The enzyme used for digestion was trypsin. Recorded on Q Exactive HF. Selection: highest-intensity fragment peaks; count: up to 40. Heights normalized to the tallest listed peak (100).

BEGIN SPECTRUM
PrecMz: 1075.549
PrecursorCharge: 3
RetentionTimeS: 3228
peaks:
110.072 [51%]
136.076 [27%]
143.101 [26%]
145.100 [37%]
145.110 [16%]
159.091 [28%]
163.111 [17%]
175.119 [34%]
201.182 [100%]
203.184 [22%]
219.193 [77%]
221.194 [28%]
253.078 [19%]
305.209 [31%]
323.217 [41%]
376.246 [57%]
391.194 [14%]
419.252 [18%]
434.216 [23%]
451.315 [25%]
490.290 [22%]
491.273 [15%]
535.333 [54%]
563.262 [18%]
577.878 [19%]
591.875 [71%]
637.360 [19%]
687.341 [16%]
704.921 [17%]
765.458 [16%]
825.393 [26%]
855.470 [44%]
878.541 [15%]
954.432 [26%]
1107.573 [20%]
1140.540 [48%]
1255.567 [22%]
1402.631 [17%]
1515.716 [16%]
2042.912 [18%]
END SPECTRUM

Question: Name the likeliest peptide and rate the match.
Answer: (+304.21)-ANFK(+304.21)LPEEGDLFDSVEYVEMQR
ID confidence: 99%

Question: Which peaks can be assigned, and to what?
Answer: Y immonium at 136.076, y1 at 175.119, b1 at 376.246, y3 at 434.216, b2 at 490.290, b4 2+ at 535.333, y4 at 563.262, b5 2+ at 591.875, b3 at 637.360, b7 2+ at 704.921, y6 at 825.393, b10 2+ at 855.470, y7 at 954.432, y9 at 1140.540, y10 at 1255.567, y11 at 1402.631, y12 at 1515.716, y17 at 2042.912

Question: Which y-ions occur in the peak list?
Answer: y1, y3, y4, y6, y7, y9, y10, y11, y12 and y17.

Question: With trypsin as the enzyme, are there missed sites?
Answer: 1 altogether: after K4.

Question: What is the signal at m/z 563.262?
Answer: Identity of m/z 563.262: y4 - the last 4 residues (EMQR), charge 1+.

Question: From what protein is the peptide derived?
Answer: Putative E1b-55kD-associated protein (C7M84_014819, A0A3R7SMF4), residues 706 to 727.